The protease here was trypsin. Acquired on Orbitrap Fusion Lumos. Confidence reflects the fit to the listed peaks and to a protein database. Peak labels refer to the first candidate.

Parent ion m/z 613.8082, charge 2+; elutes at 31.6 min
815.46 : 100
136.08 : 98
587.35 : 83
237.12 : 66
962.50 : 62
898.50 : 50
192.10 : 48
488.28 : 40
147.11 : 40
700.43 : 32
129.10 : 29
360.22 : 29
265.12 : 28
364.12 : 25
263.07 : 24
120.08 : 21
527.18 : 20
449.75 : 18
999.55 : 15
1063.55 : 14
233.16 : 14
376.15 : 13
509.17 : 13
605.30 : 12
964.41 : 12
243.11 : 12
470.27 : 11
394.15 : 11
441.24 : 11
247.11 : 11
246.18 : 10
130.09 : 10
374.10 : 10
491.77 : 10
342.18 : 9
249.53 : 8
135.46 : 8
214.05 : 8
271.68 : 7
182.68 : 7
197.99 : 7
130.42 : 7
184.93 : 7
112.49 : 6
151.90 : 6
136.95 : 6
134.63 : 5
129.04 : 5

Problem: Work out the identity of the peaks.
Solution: {"y1 +K": 147.11, "y2 +V": 246.18, "y3 +N": 360.22, "y4 +Q": 488.28, "y5 +V": 587.35, "y6 +I": 700.43, "y7 +D": 815.46, "y8 +M[+15.9949]": 962.50, "y9 +T": 1063.55, "b2 +YT": 265.12, "b4 +M[+15.9949]D": 527.18, "y1-H2O": 129.10, "y1-NH3": 130.09, "y4-H2O": 470.27, "y8-CH4SO": 898.50, "y9-CH4SO": 999.55, "b2-H2O": 247.11, "b3-H2O": 394.15, "b4-H2O": 509.17, "b8-NH3": 964.41, "a2": 237.12, "precursor-NH3(2+)": 605.30, "int(QN)": 243.11, "int(M[+15.9949]D)": 263.07, "int(VQN)": 342.18, "int(TM[+15.9949]D)": 364.12, "int(M[+15.9949]DI)": 376.15, "int(VQNV)": 441.24, "imm Y": 136.08}

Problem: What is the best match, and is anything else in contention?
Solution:
- YTM[+15.9949]DIVQNVK: 0.99